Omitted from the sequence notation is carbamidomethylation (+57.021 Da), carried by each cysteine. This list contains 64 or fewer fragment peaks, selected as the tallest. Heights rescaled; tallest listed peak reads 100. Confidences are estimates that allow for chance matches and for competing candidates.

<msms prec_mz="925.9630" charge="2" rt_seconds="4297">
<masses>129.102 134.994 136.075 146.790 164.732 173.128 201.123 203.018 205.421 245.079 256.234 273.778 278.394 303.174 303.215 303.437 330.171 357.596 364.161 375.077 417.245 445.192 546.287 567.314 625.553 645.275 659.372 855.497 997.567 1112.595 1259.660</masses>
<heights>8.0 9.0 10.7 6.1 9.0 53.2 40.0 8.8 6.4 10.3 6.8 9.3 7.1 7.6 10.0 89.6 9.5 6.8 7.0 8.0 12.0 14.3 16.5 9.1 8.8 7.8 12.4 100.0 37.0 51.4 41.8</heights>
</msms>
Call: SLEDFFDAAPVLEQAAK (confidence 0.99)
Mods: none | Calculated monoisotopic mass: 1849.9098 Da | Explained intensity: 64% | Backbone bonds with an ion: 9 of 16 | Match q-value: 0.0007 | From protein: RNA helicase (Dvir\GJ23450, B4LXH9) | Observed mass: 1849.911 Da | Residues the ladder does not order: S1-L2, E3-D4, P10-V11, Q14-K17
Annotated peaks:
129.102	y1-H2O
173.128	a2
201.123	b2
245.079	internal ED
417.245	y4
445.192	b4
546.287	y5
567.314	internal PVLEQ
659.372	y6
855.497	y8
997.567	y10
1112.595	y11
1259.660	y12

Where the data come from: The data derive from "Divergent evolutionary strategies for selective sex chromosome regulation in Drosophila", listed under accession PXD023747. Organism(s): Drosophila virilis. FLAG pull-down; on-bead trypsin digestion, reduction, alkylation, desalting; Ultimate 3000 nanoLC, 15 cm ReproSil C18-AQ column, 50-min acetonitrile gradient; Q Exactive HF, data-dependent top-10 acquisition, label-free. Sample conditions: treatment: FLAG pull-down of MSL2vir-FLAG; extract: anti-FLAG affinity purification, on-bead tryptic digest. The proteins were cleaved with trypsin. Instrument used: Q Exactive HF. Fragmentation used: HCD.